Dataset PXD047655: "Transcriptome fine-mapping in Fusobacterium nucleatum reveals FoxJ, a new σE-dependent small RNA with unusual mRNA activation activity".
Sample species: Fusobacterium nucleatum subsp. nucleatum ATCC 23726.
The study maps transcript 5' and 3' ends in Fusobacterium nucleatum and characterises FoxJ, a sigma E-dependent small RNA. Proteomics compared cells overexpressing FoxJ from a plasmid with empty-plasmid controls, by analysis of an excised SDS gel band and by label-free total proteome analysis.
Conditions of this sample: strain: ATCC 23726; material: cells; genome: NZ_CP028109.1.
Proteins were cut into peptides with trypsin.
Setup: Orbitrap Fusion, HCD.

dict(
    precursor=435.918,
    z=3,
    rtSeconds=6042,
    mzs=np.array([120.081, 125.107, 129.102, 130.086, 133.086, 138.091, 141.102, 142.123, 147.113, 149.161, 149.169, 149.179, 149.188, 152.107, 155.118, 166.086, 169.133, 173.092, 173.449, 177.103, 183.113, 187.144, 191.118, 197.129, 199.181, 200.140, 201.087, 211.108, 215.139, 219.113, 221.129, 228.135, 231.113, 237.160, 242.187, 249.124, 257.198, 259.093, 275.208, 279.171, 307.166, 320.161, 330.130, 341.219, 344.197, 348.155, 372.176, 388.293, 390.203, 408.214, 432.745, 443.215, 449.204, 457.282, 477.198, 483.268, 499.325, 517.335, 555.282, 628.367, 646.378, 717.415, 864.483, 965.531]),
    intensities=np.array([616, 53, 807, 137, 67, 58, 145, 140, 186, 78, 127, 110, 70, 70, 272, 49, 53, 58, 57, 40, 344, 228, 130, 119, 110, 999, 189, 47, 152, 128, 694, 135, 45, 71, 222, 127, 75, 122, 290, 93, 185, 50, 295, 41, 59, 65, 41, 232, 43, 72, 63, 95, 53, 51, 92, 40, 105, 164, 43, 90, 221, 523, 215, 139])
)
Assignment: NLLTFAEELKK
Est. probability: 0.99
Formula: C60H100N14O18
Matched intensity: 77%
Cleavages seen: 9 of 10
From protein: Alanine racemase domain protein (HMPREF0397_0197, D5RAG2)
Precursor neutral mass: 1304.732 Da
Order not shown by the fragments: N1-L2
Peak labels: y1 at 147.113, y2 at 275.208, y3 at 388.293, y4 at 517.335, y5 at 646.378, y6 at 717.415, y7 at 864.483, y7^2 at 432.745, y8 at 965.531, y8^2 at 483.268, b2 at 228.135, b3 at 341.219, y1-H2O at 129.102, y1-NH3 at 130.086, y2-H2O at 257.198, y4-H2O at 499.325, y5-H2O at 628.367, b2-NH3 at 211.108, a2 at 200.140, internal AE-CO at 173.092, internal LT-CO at 187.144, internal FA-CO at 191.118, internal LT-H2O at 197.129, internal AE at 201.087, internal LT at 215.139, internal FA at 219.113, internal TF-CO at 221.129, internal TF-H2O at 231.113, internal LK at 242.187, internal TF at 249.124, internal EE at 259.093, internal TFA at 320.161, internal AEE at 330.130, internal FAE at 348.155, internal EEL at 372.176, internal AEEL at 443.215, internal TFAE at 449.204, internal FAEE at 477.198, F immonium at 120.081